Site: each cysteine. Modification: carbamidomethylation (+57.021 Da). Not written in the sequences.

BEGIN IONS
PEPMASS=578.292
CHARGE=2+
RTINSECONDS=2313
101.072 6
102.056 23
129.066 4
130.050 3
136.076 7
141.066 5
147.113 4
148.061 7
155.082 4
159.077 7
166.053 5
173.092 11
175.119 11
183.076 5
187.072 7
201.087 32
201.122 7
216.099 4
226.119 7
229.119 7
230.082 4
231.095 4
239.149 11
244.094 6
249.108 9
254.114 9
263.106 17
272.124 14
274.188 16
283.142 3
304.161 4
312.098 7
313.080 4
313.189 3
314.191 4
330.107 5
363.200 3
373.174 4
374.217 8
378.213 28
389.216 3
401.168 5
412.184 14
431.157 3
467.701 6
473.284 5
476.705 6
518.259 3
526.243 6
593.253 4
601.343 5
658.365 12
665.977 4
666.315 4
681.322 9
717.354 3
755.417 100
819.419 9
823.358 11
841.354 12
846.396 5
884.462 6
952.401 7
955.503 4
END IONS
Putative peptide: EAAEPGGAVAAGR
Reliability: 99%
Elemental formula: C47H78N16O18
Monoisotopic mass: 1154.5680 Da
Explained intensity: 52%
Bonds covered: 8 of 12
Taxon: Gallus gallus
Order taken from the database: E1-A2, G7-A8, A10-G12
Peak assignments: y1 = 175.119 | y4 = 374.217 | y5 = 473.284 | y7 = 601.343 | y8 = 658.365 | y9 = 755.417 | y9^2 = 378.213 | y10 = 884.462 | y11 = 955.503 | b2 = 201.087 | b3 = 272.124 | b4 = 401.168 | b2-H2O = 183.076 | b3-H2O = 254.114 | a1 = 102.056 | a2 = 173.092 | a4 = 373.174 | internal GA-CO = 101.072 | internal GA = 129.066 | internal PG = 155.082 | internal PGGA = 283.142 | internal AVAA = 313.189

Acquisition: Sample conditions: organism: Gallus gallus; fraction: high-pH fraction 7. Peptides were generated by digestion with trypsin. Instrument and fragmentation method: Q Exactive, HCD.